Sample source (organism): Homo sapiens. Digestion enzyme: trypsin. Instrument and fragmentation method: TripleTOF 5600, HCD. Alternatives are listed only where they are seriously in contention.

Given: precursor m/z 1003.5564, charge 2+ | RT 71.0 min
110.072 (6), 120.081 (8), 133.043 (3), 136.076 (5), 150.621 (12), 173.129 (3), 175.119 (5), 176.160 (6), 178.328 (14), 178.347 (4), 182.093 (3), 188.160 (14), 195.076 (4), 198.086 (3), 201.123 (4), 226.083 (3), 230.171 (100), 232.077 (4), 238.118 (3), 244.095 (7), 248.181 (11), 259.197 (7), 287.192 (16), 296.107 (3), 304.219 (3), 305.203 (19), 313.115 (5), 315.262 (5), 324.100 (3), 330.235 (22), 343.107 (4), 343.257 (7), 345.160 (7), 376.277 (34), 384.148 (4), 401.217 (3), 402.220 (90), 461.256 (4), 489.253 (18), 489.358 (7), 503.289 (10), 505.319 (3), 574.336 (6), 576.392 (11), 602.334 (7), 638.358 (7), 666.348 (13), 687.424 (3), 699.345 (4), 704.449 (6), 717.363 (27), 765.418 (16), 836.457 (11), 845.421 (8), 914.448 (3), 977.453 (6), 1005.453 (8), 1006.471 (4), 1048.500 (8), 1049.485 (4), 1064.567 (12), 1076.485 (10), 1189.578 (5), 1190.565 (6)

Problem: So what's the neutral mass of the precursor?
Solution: Evaluating 2 × (m/z − 1.00728) gives 2005.098 Da.

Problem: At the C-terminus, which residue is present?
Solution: It is lysine (K).

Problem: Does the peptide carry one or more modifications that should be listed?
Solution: Yes, this peptide carries a TMT 6/10/11-plex tag on the N-terminus, carbamidomethylation on C7 and a TMT 6/10/11-plex tag on K14.

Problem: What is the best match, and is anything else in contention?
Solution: (+229.16)-GDSIDQC(+57.02)ALIQSIK(+229.16), 0.99

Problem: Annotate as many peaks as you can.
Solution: 230.171 is intact tag; 402.220 is b2; 376.277 is y1; 717.363 is b5; 489.253 is b3; 287.192 is b1; 576.392 is y3; 1076.485 is b8; 845.421 is b6; 1048.500 is a8; 1005.453 is b7; 345.160 is internal-C(+57.02)AL; 489.358 is y2; 602.334 is b4; 259.197 is a1; 977.453 is a7; 704.449 is y4; 1189.578 is b9; 699.345 is b5-H2O; 461.256 is a3; 687.424 is y4-NH3; 133.043 is imm. C(cam)

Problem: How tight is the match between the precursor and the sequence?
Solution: Error +3.1 ppm vs. calculated m/z 1003.5533.